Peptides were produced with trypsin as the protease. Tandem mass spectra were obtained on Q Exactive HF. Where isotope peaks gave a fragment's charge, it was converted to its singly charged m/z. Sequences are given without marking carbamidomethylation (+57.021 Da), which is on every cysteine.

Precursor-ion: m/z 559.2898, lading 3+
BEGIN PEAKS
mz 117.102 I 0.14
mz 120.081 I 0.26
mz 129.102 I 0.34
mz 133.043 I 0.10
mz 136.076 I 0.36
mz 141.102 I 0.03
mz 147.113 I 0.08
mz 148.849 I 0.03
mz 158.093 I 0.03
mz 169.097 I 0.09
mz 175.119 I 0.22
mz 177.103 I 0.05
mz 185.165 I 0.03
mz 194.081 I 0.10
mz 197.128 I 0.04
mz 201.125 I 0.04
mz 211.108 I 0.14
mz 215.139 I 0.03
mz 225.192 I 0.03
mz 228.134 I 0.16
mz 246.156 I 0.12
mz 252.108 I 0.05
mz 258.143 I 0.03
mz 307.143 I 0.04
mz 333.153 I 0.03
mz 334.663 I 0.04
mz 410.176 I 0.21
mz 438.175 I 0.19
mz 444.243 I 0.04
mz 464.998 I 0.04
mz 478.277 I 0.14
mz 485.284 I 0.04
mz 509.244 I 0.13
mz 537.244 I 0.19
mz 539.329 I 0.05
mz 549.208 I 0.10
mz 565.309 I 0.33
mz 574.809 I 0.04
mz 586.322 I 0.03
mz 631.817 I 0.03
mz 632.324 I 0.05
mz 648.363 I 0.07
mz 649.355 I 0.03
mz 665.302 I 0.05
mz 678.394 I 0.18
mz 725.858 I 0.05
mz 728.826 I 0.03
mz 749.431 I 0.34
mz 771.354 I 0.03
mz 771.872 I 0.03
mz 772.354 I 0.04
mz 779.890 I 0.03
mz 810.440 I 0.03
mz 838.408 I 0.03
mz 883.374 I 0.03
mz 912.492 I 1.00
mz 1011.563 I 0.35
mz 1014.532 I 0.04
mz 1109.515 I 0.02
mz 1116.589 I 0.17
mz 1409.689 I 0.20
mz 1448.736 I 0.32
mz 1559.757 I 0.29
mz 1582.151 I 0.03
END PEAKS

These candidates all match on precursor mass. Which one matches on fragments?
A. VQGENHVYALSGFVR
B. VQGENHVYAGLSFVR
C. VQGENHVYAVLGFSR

A

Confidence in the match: almost certain, 99%
Marked peaks:
120.081	F immonium
136.076	Y immonium
158.093	y1-17
175.119	y1
201.125	int. LS
211.108	b2-17
228.134	b2
252.108	int. NH
258.143	int. LSG
333.153	b6^2
438.175	int. GENH
478.277	y4
565.309	y5
574.809	y10^2
665.302	b6
678.394	y6
749.431	y7
779.890	y14-18^2
912.492	y8
1011.563	y9
1448.736	y13
1559.757	y14-17